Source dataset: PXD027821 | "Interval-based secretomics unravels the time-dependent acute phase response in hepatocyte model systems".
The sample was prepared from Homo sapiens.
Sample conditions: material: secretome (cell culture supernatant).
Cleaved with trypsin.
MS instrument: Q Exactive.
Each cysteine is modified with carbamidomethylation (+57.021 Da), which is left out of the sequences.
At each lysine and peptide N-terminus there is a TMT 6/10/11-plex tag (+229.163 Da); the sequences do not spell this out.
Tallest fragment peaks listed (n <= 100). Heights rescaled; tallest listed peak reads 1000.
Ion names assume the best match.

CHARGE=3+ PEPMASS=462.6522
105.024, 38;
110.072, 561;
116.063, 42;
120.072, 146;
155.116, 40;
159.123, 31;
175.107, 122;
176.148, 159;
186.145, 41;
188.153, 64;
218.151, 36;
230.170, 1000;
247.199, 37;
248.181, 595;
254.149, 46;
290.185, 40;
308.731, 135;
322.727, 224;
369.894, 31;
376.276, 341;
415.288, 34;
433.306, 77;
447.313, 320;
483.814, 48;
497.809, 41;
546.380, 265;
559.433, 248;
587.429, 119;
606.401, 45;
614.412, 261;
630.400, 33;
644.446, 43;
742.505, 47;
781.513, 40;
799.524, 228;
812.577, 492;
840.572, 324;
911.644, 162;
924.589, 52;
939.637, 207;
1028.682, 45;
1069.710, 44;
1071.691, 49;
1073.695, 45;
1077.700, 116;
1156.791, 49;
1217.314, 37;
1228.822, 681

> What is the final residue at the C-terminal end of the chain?
It is lysine (K).

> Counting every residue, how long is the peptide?
It contains 7 residues.

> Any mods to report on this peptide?
None.

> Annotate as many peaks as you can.
tag ion 230.170; int(GPV) 254.149; b2(2+) 322.727; y1 376.276; y2 447.313; y3 546.380; a1 559.433; b1 587.429; b2 644.446; y5 742.505; y6 799.524; a4 812.577; b4 840.572; a5 911.644; b5 939.637

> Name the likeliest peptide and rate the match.
1. KGPVVAK [almost certain]

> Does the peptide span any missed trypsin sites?
1, namely after K1.

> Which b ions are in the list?
b1, b2, b4 and b5.

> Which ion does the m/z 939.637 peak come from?
The ion b5 gives the peak at m/z 939.637; it corresponds to the first 5 residues (KGPVV), charge 1+.

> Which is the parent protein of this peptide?
YLP motif-containing protein 1 (YLPM1, P49750), residues 318 to 324.